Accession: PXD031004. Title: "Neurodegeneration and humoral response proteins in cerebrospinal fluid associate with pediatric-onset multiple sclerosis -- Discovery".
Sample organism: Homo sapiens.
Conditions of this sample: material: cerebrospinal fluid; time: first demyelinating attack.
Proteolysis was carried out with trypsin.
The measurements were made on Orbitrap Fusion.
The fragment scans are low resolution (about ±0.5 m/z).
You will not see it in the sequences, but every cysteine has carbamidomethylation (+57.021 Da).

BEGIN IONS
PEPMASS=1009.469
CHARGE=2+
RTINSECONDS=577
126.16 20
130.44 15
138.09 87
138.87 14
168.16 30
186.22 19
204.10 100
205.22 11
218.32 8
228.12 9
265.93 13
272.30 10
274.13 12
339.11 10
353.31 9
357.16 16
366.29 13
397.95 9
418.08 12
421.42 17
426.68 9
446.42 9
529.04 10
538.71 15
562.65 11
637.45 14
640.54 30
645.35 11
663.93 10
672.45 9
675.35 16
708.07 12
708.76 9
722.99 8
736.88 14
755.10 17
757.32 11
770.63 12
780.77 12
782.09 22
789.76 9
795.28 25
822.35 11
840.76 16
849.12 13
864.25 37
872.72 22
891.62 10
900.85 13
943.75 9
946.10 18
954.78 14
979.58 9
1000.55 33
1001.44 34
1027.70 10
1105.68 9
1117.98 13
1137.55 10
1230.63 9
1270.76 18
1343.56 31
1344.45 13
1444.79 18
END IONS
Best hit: SSAEAQTPEDTPNKSGAEAK
Assignment confidence: highly likely
Modified residues: none
Molecular formula: C81H132N24O36
Monoisotopic mass: 2016.9236 Da
Intensity explained: 21%
Organism: Homo sapiens
Precursor neutral mass: 2016.923 Da
Residues the ladder does not order: S1-E4, P8-E18, A19-K20
Identified fragments: 218.32 [y2 +AK], 1343.56 [y13], 1444.79 [y14 +T], 722.99 [y14(2+)], 822.35 [y16(2+) +AQ], 446.42 [b5], 675.35 [b7 +QT], 228.12 [b3-18], 357.16 [b4-18], 418.08 [y4 or a5], 672.45 [y7-18 or y13(2+)], 1000.55 [p-18(2+)], 1001.44 [p-17(2+)], 1344.45 [y13 iso1]